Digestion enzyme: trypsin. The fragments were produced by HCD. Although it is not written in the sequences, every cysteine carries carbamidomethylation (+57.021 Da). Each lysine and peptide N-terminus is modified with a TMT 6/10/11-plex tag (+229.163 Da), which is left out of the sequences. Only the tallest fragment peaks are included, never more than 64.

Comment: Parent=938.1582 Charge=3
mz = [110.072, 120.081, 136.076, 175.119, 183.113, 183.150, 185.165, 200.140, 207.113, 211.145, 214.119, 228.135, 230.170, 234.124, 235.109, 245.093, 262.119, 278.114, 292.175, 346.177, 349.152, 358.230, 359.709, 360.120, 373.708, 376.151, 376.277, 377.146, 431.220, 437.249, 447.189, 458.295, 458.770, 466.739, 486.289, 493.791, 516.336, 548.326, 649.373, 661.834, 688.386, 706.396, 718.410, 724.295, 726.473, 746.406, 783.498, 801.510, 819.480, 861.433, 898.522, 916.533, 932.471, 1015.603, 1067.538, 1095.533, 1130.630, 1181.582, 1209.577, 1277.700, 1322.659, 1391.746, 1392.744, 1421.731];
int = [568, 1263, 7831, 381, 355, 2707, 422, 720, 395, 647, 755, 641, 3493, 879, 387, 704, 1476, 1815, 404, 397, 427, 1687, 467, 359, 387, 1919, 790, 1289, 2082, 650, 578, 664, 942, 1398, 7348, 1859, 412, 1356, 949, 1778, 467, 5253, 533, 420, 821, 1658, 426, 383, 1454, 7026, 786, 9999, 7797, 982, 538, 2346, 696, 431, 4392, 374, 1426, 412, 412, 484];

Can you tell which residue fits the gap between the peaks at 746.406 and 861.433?
The residue matching the gap of 115.027 is aspartate (D), residue mass 115.027.

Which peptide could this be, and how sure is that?
QQPYDAYNLVNFDVPIGTKGD
Confidence in the match: 99%

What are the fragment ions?
120.081 (immonium F), 136.076 (immonium Y), 183.150 (internal-PI-CO), 200.140 (internal-NL-CO), 207.113 (internal-AY-CO), 211.145 (internal-PI), 214.119 (internal-VN), 228.135 (internal-NL), 230.170 (cleaved tag), 234.124 (internal-NF-CO), 235.109 (internal-AY), 262.119 (internal-NF), 278.114 (internal-YN), 349.152 (internal-AYN), 358.230 (b1+), 376.151 (internal-PYD), 377.146 (internal-NFD), 447.189 (internal-PYDA), 458.295 (a2+), 458.770 (y7++), 486.289 (b2+), 516.336 (internal-GTK), 548.326 (y3+), 649.373 (y4+), 688.386 (y5-H2O+), 706.396 (y5+), 718.410 (a4+), 724.295 (internal-PYDAYN), 726.473 (internal-PIGTK), 746.406 (b4+), 783.498 (internal-PIGTKG), 819.480 (y6+), 861.433 (b5+), 898.522 (y7-H2O+), 916.533 (y7+), 932.471 (b6+), 1015.603 (y8+), 1067.538 (a7+), 1095.533 (b7+), 1130.630 (y9+), 1181.582 (a8+), 1209.577 (b8+), 1277.700 (y10+), 1322.659 (b9+), 1391.746 (y11+), 1392.744 (y11+ isotope), 1421.731 (b10+)

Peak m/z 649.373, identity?
m/z 649.373: y4+, the last 4 residues (TKGD), charge 1+.

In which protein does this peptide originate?
Complex I-49kD (ND-49, Q9V4E0), residues 310 to 330.